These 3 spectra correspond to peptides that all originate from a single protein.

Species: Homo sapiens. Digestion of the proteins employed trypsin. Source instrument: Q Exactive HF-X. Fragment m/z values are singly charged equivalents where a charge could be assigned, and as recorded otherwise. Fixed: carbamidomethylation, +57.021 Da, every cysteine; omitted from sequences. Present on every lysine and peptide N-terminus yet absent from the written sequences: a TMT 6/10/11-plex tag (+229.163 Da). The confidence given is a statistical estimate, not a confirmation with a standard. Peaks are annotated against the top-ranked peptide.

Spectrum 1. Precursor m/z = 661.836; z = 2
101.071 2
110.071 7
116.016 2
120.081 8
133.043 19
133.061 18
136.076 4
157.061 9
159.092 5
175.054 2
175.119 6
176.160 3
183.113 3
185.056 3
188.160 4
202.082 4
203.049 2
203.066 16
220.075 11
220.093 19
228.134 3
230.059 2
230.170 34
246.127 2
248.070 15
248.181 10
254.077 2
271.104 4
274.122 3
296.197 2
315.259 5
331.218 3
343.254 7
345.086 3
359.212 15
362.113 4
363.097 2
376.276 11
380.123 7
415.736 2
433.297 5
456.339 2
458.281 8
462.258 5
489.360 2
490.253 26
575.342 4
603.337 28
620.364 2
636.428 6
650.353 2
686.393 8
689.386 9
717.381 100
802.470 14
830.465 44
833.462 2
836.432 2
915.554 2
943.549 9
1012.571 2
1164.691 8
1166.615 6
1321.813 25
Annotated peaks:
m/z 717.381: b4
m/z 830.465: b5
m/z 230.170: whole tag
m/z 603.337: b3
m/z 490.253: b2
m/z 220.093: y2
m/z 133.043: imm C(cam)
m/z 133.061: y1
m/z 203.066: y2-NH3
m/z 359.212: b1
m/z 248.070: int. CS
m/z 802.470: a5
m/z 220.075: int. CS-CO
m/z 689.386: a4
m/z 943.549: b6
m/z 380.123: y3
m/z 462.258: a2
m/z 362.113: y3-H2O
m/z 575.342: a3
m/z 202.082: y2-H2O
m/z 331.218: a1
m/z 274.122: int. LC
m/z 228.134: int. LN
m/z 915.554: a6
m/z 246.127: int. LC-CO
m/z 363.097: y3-NH3
m/z 230.059: int. CS-H2O
Top hit: EMLNLLCSN
Reliability: 99%

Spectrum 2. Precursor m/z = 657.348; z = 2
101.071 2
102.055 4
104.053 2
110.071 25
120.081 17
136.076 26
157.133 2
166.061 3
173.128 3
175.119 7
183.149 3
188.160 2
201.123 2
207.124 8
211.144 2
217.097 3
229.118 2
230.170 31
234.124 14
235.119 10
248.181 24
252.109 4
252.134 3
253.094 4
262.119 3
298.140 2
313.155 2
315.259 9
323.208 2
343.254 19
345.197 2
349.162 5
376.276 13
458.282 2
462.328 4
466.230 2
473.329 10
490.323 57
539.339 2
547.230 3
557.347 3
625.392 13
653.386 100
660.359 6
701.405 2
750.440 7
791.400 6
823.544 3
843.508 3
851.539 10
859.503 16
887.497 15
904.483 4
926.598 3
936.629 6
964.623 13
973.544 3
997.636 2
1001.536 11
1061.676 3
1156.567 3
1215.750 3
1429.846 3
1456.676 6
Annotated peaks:
m/z 653.386: b3
m/z 490.323: b2
m/z 230.170: whole tag
m/z 136.076: imm Y
m/z 110.071: imm H
m/z 343.254: b1
m/z 120.081: imm F
m/z 859.503: a5
m/z 887.497: b5
m/z 234.124: int. NF-CO
m/z 625.392: a3
m/z 1001.536: b6
m/z 235.119: int. PH
m/z 315.259: a1
m/z 207.124: int. PH-CO
m/z 750.440: b4
m/z 349.162: int. PHN
m/z 252.109: int. HN
m/z 462.328: a2
m/z 973.544: a6
m/z 262.119: int. NF
m/z 547.230: y4-NH3
m/z 313.155: y2
Top hit: IFYPHNFF
Reliability: 95%

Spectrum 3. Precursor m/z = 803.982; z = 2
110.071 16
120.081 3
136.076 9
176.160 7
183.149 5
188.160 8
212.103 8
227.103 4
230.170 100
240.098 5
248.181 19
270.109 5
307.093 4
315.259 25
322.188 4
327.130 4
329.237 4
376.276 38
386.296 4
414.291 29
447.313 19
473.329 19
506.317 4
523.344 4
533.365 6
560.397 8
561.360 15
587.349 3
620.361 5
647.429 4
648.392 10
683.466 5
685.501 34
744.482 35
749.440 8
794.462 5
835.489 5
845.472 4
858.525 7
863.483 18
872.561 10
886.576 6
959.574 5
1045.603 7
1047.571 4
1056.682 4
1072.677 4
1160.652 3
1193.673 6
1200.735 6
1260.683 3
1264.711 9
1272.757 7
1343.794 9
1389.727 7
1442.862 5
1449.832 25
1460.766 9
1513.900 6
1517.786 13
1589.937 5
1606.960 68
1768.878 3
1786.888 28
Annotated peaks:
m/z 230.170: whole tag
m/z 1606.960: precursor
m/z 376.276: y1
m/z 744.482: y5
m/z 414.291: b2
m/z 315.259: a1
m/z 447.313: y2
m/z 863.483: b6
m/z 561.360: b3
m/z 648.392: b4
m/z 1264.711: y10
m/z 749.440: b5
m/z 560.397: y3
m/z 858.525: y6
m/z 1193.673: y9
m/z 533.365: a3
m/z 959.574: y7
m/z 835.489: a6
m/z 1047.571: b8
m/z 386.296: a2
m/z 845.472: b6-H2O
m/z 647.429: y4
m/z 120.081: imm F
m/z 1160.652: b9
Top hit: IAFSTNPSLAK
Reliability: 99%

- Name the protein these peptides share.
  Gastric triacylglycerol lipase (LIPF, P07098).

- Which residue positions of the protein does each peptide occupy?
  IAFSTNPSLAK (180-190), IFYPHNFF (230-237), EMLNLLCSN (249-257).

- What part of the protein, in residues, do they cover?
  Sequence coverage: 28/398 residues, 7%.